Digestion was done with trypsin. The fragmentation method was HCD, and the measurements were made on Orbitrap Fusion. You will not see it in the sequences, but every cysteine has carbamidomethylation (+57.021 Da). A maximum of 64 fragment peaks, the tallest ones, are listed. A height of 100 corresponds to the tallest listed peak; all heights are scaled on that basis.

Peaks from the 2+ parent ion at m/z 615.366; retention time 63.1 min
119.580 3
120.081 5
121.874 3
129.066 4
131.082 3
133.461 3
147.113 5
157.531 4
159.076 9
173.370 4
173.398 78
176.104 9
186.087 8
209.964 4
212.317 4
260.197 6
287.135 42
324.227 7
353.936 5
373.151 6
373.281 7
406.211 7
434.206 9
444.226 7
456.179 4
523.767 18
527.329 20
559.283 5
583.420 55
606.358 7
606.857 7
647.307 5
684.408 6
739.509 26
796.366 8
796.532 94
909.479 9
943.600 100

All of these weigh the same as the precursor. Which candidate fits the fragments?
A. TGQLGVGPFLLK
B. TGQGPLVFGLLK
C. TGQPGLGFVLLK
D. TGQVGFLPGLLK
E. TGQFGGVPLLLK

Choice E (TGQFGGVPLLLK).

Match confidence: 99%
Ions assigned: 147.113 [y1]; 260.197 [y2]; 373.281 [y3]; 583.420 [y5]; 739.509 [y7]; 796.532 [y8]; 943.600 [y9]; 159.076 [b2]; 287.135 [b3]; 434.206 [b4]; 647.307 [b7]; 131.082 [a2]; 406.211 [a4]; 606.358 [precursor-H2O 2+]; 606.857 [precursor-NH3 2+]; 186.087 [internal GQ]; 324.227 [internal PLL]; 120.081 [imm. F]